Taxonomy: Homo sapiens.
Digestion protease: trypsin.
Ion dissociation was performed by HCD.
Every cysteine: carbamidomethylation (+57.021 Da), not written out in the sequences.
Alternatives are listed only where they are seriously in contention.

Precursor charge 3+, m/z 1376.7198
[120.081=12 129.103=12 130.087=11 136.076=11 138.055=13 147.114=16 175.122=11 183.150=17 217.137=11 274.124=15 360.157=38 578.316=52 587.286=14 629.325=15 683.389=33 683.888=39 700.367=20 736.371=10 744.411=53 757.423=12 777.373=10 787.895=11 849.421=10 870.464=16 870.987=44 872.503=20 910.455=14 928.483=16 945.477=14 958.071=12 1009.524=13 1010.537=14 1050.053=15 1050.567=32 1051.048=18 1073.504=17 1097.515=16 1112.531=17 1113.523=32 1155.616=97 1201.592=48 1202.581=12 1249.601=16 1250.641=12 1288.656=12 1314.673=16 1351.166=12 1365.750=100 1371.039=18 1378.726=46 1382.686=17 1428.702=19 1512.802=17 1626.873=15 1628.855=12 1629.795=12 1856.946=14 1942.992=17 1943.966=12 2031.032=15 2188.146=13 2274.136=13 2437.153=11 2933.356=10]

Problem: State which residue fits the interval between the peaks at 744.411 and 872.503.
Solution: A residue mass of 128.095, that of lysine (K), matches the observed gap of 128.092.

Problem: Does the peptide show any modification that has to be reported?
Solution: No, there is none to report.

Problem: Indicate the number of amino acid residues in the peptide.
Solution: Peptide length = 38 residues.

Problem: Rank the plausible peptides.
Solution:
1) RLETEASTGQQLNSLNLSSPFDLNFPLPGEKGPACLVK - 0.99

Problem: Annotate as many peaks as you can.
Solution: 147.114: y1, 744.411: y7, 872.503: y8, 1155.616: y11, 578.316: y11++, 1365.750: y13, 683.389: y13++, 1512.802: y14, 1626.873: y15, 870.464: y16++, 1050.053: y19++, 1250.641: y23++, 629.325: b5, 700.367: b6, 945.477: b9, 1073.504: b10, 1201.592: b11, 1314.673: b12, 1428.702: b13, 1628.855: b15, 928.483: b17++, 1942.992: b18, 2274.136: b21, 129.103: y1-H2O, 130.087: y1-NH3, 1856.946: y35-NH3++, 1371.039: precursor-NH3+++, 274.124: int(CL), 360.157: int(PFD), 587.286: int(PFDLN), 120.081: imm. F, 683.888: y13++ isotope

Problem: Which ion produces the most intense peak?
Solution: At m/z 1365.750: y13, corresponding to the last 13 residues (PLPGEKGPACLVK), charge 1+.

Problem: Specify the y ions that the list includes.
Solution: y1, y7, y8, y11, y13, y14, y15, y16, y19 and y23.